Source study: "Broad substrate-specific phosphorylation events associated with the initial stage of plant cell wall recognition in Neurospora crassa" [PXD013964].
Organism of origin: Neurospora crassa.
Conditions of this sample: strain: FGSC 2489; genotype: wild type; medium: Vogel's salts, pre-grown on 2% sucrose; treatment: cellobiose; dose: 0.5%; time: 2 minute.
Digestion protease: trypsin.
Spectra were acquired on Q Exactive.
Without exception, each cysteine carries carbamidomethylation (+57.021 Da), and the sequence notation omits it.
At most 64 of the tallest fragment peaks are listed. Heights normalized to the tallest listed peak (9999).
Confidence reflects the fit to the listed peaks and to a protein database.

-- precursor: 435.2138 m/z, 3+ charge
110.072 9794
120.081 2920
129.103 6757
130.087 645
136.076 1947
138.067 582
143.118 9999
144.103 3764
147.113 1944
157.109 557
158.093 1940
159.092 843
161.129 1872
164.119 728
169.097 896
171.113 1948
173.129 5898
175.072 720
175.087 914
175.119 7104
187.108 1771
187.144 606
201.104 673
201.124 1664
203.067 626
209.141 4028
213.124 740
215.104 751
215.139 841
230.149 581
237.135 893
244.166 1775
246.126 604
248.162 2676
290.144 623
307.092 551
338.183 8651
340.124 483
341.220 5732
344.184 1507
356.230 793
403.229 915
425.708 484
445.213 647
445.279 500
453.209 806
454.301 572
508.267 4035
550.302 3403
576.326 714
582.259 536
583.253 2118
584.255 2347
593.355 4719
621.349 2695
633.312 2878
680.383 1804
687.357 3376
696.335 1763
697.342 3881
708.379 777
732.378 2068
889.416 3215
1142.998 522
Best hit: VDSLSDHFIDR
Match confidence: 99%
Theoretical neutral mass: 1302.6204 Da
Error: -0.7 ppm
Explained intensity: 28%
Bonds covered: 7 of 10
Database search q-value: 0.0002
Observed mass: 1302.620 Da
Order not shown by the fragments: V1-D2, S3-L4, S5-D6
Fragment assignments:
110.072,immonium H
120.081,immonium F
157.109,y1-H2O
158.093,y1-NH3
175.119,y1
187.108,a2
215.104,b2
290.144,y2
340.124,int. SDH
344.184,y5++
403.229,y3
445.213,y7++
453.209,int. LSDH
550.302,y4
687.357,y5
889.416,y7